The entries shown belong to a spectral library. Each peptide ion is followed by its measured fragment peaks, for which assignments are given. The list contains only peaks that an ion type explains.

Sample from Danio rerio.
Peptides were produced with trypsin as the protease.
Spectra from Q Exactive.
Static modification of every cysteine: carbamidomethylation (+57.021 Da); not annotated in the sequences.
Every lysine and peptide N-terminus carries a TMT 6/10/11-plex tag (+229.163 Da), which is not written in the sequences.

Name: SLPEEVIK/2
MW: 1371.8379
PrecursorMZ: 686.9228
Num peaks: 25
199.108 58 internal-PE-CO
227.103 133 internal-PE
230.170 815 whole tag
289.208 305 a1
317.202 999 b1
356.145 259 internal-PEE
376.276 545 y1
402.292 398 a2
412.276 92 b2-H2O
430.287 528 b2
455.214 233 internal-PEEV
489.360 354 y2
568.299 43 internal-PEEVI
588.428 218 y3
628.388 25 a4
656.382 154 b4
717.471 185 y4
757.430 92 a5
785.424 348 b5
846.518 59 y5
856.497 54 a6
884.492 169 b6
943.566 559 y6
997.576 88 b7
1056.645 61 y7
Reliability: 99%

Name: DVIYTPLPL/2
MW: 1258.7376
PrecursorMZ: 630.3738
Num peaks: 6
229.155 986 y2
345.197 391 b1
444.266 999 b2
557.350 867 b3
803.451 252 b5-H2O
821.462 287 b5
Reliability: 99%

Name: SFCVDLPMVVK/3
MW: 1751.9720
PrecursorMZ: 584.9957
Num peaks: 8
229.101 638 internal-PM
230.171 562 whole tag
376.277 629 y1
475.345 708 y2
574.410 399 y3
624.305 648 b3
705.457 378 y4
838.396 999 b5
Reliability: 99%

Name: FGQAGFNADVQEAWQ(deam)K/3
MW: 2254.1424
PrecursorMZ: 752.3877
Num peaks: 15
120.081 980 immonium F
159.092 397 immonium W
230.170 732 whole tag
258.108 116 internal-QE
376.276 999 y1
487.307 122 y2-H2O
505.319 517 y2
562.318 680 b3
633.357 457 b4
690.375 899 b5
691.392 639 y3
762.437 419 y4
837.444 424 b6
951.492 323 b7
1137.558 711 b9
Reliability: 99%

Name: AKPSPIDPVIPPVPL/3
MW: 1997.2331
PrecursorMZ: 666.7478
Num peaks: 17
167.118 43 internal-PP-CO
169.134 163 internal-PV-CO
195.113 283 internal-PP
197.129 74 internal-PV
229.155 999 y2
230.170 347 whole tag
294.182 205 internal-PPV
326.172 55 internal-PID
421.779 184 b4(2+)
522.329 124 y5
526.849 141 b6(2+)
584.361 933 b7(2+)
632.888 300 b8(2+)
658.465 366 b2
682.421 133 b9(2+)
842.556 71 b4
1167.712 357 b7
Reliability: 99%

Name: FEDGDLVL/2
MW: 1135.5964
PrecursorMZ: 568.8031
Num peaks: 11
120.081 240 immonium F
230.170 175 whole tag
377.239 29 b1
478.286 20 a2
506.282 78 b2
621.308 150 b3
660.320 27 b4-H2O
678.330 64 b4
793.356 999 b5
878.447 29 a6
906.442 63 b6
Reliability: 99%